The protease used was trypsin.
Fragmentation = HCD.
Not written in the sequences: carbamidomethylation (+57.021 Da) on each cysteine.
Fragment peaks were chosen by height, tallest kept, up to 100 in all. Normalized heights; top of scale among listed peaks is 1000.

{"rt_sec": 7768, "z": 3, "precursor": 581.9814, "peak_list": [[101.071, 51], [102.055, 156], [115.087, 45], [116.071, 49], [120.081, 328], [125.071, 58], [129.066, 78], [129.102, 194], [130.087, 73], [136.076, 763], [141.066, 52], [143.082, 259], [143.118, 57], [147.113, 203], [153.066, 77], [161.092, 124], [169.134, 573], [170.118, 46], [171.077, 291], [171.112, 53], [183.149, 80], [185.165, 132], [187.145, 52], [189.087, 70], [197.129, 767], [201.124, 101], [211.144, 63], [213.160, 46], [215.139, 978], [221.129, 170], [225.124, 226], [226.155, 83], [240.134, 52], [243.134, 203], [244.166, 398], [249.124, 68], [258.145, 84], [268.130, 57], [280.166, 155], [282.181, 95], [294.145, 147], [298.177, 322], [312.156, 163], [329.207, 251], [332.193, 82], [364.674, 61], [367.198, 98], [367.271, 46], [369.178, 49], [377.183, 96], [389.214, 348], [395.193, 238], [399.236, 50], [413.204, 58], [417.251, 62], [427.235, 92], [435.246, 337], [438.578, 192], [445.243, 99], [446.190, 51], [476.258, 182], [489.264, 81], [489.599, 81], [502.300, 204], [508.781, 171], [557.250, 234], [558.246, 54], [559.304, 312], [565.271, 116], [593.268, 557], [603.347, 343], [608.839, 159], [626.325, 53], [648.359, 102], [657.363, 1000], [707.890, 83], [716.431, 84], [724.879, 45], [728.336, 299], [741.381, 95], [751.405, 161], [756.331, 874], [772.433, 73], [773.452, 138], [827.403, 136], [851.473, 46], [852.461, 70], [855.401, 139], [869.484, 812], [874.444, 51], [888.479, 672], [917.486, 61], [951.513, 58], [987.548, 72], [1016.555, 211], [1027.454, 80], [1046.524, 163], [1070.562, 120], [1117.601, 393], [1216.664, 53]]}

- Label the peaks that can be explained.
  147.113 [y1 +K], 244.166 [y2 +P], 329.207 [y6 2+], 772.433 [y7 +D], 869.484 [y8 +P], 435.246 [y8 2+], 1016.555 [y9 +F], 508.781 [y9 2+], 1117.601 [y10 +T], 559.304 [y10 2+], 1216.664 [y11 +V], 608.839 [y11 2+], 657.363 [y12 2+ +P], 707.890 [y13 2+ +T], 751.405 [y14 2+ +S], 243.134 [b2 +EL], 129.102 [y1-H2O], 130.087 [y1-NH3], 226.155 [y2-H2O], 851.473 [y8-H2O], 852.461 [y8-NH3], 648.359 [y12-H2O 2+], 225.124 [b2-H2O], 312.156 [b3-H2O], 413.204 [b4-H2O], 102.055 [a1], 215.139 [a2], 280.166 [int(TPV-H2O)], 298.177 [int(TPV)], 445.243 [int(PVTF)], 626.325 [int(PDGRSL)], 120.081 [immonium F]

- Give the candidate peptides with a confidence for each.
  ELSTPVTFPDGRSLPK (99%)

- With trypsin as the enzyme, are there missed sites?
  Uncut after R12; total 1.

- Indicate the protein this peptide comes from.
  Cytochrome P450 4A11 (CYP4A11, Q02928), residues 392 to 407; number of other genes with the same peptide: 1.

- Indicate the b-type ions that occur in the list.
  b2.

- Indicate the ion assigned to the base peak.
  The peak at m/z 657.363 comes from y12 2+, that is, the last 12 residues (PVTFPDGRSLPK), charge 2+.